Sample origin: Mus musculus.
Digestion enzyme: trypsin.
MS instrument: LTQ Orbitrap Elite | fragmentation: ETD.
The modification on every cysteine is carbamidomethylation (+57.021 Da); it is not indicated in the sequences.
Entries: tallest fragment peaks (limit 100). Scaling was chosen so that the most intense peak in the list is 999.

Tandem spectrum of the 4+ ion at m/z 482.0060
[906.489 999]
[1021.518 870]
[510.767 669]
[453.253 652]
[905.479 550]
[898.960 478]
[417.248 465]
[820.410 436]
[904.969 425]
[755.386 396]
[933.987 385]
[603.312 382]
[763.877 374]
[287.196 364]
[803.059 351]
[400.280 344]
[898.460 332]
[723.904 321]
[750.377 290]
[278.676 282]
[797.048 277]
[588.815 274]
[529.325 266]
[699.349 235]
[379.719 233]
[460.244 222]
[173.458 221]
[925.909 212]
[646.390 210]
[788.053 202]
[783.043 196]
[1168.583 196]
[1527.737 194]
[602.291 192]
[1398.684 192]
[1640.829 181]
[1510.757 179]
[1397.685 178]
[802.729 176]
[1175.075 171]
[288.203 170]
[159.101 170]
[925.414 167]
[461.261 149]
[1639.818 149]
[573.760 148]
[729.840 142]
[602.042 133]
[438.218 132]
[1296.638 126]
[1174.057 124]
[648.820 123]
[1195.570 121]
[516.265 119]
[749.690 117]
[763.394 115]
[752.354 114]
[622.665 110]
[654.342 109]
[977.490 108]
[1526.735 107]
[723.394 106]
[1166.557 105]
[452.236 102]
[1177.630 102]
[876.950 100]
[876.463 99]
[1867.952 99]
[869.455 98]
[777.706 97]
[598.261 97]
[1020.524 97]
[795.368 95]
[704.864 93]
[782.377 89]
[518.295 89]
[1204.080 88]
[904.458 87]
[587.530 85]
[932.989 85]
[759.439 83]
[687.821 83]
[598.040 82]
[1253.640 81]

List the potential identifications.
TAVQTTMRDFQTELRK
Match probability: 0.99

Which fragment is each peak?
646.390 (y5); 287.196 (z2); 400.280 (z3); 529.325 (z4); 379.719 (z6^2+); 453.253 (z7^2+); 1020.524 (z8); 510.767 (z8^2+); 588.815 (z9^2+); 654.342 (z10^2+); 704.864 (z11^2+); 755.386 (z12^2+); 904.458 (z15^2+); 603.312 (z15^3+); 417.248 (c4); 518.295 (c5); 750.377 (c7); 906.489 (c8); 1021.518 (c9); 1168.583 (c10); 1296.638 (c11); 648.820 (c11^2+); 1397.685 (c12); 699.349 (c12^2+); 1526.735 (c13); 763.877 (c13^2+); 1639.818 (c14); 820.410 (c14^2+); 898.460 (c15^2+); 288.203 (z2+1); 759.439 (z6+1); 1177.630 (z9+1); 905.479 (c8-1); 898.960 (c15^2+ isotope); 1398.684 (c12 isotope); 1527.737 (c13 isotope); 1640.829 (c14 isotope)